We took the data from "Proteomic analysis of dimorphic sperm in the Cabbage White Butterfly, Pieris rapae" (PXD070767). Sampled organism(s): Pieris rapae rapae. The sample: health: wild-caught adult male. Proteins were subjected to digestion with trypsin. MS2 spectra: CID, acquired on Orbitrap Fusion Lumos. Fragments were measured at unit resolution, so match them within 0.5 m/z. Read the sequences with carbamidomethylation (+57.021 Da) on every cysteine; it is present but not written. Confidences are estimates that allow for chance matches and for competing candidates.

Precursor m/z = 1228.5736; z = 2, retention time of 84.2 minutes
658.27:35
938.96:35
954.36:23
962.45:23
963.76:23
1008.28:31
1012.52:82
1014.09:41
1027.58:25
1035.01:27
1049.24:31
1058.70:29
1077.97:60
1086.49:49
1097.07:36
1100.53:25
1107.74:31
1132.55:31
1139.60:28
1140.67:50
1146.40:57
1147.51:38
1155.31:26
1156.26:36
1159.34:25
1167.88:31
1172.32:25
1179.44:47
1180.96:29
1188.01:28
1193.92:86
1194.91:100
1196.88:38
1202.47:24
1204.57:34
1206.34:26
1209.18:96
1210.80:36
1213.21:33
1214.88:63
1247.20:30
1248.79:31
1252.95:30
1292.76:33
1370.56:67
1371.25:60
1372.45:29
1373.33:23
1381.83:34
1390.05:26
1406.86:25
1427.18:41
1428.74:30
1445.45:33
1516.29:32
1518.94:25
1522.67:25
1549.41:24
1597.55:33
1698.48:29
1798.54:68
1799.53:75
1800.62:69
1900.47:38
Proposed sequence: AMLLQTPESDPNFPTYYTPDR
Match confidence: 0.90
PTMs: none; Calculated mass: 2455.1366 Da; Bond coverage: 4 of 20; Neutral mass: 2455.133 Da; Residues the ladder does not order: A1-T6, P7-D10, P11-N12, P14-R21
Annotation: y8 (1012.52), y9 (1159.34), y11 (1370.56), y15 (1798.54), b6 (658.27), b10 (1086.49), b9-NH3 (954.36), y15 13C (1799.53)